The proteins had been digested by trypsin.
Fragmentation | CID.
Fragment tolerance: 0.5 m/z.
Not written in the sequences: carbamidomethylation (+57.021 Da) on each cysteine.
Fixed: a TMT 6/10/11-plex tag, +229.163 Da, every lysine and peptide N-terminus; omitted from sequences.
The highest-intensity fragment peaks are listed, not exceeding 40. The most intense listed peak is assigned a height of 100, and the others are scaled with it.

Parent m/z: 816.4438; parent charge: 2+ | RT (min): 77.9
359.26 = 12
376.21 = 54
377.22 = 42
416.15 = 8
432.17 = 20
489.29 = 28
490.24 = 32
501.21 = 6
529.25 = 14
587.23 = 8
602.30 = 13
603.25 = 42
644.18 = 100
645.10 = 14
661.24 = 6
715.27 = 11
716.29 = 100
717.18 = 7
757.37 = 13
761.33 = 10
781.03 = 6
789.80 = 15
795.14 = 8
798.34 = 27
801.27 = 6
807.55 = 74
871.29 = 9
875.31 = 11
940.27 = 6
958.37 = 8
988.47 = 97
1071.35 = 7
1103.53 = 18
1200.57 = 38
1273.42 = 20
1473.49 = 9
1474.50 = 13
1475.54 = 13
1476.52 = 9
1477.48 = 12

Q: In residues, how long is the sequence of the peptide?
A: 13 residues long.

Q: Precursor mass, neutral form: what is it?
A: Multiplying (m/z − 1.00728) by 2 gives a neutral mass of 1630.873 Da.

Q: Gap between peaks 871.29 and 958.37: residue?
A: Taking the difference yields 87.08, in agreement with serine (S), residue mass 87.03.

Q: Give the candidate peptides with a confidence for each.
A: EGLDINSLESLGR
Est. probability: 99%

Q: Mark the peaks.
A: b4 644.18, y9 988.47, precursor-H2O²⁺ 807.55, b9 1200.57, y4 432.17, y10 1103.53, b3 529.25, b4 M+1 645.10, b5 757.37, b1 359.26, y8 875.31, y7 761.33, b6 871.29, b2 416.15, b7 958.37, b8 1071.35, a3 501.21

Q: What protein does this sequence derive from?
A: Calsyntenin-2 (Clstn2, Q9ER65), residues 545 to 557.